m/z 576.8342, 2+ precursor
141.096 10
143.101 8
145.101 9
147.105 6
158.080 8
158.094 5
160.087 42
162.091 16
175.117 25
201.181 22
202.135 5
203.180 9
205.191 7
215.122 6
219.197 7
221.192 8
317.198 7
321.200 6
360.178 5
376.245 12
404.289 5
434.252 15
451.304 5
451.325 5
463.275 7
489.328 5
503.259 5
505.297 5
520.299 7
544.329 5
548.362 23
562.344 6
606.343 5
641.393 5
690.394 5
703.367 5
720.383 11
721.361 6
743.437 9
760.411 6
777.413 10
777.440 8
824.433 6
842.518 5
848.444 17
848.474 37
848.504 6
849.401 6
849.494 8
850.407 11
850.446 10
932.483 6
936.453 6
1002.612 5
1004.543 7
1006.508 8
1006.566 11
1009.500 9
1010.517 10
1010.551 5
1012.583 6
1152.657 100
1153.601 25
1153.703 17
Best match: [iTRAQ8plex]-ASVATLMR
Probability: 90%
Elemental formula: C42[13C]7H89N14[15N]O14S; Calculated monoisotopic mass: 1151.6639 Da; Intensity explained: 27%; Backbone bonds with an ion: 5 of 7; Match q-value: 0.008; From protein: Unconventional myosin-Ib (Myo1b, P46735); Precursor neutral mass: 1151.654 Da
Assignments: [(158.094, "y1-17"), (175.117, "y1"), (376.245, "b1"), (463.275, "b2"), (503.259, "y4-17"), (520.299, "y4"), (544.329, "b3-18"), (562.344, "b3"), (690.394, "y6"), (760.411, "y7-17"), (777.440, "y7"), (1152.657, "parent")]

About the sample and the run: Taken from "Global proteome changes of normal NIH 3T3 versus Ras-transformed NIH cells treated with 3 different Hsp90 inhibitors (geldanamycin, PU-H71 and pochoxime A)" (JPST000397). The sample is from Mus musculus. Recorded for this sample: material: cultured fibroblast cells; time: 24 h treatment; medium: DMEM with 10% fetal bovine serum; mixed in run: normal NIH-3T3 and Ras-transformed NIH-3T3 cells treated with vehicle (DMSO), geldanamycin, PU-H71 or pochoxime A. The proteins had been digested by trypsin. MS/MS acquired on TripleTOF 5600.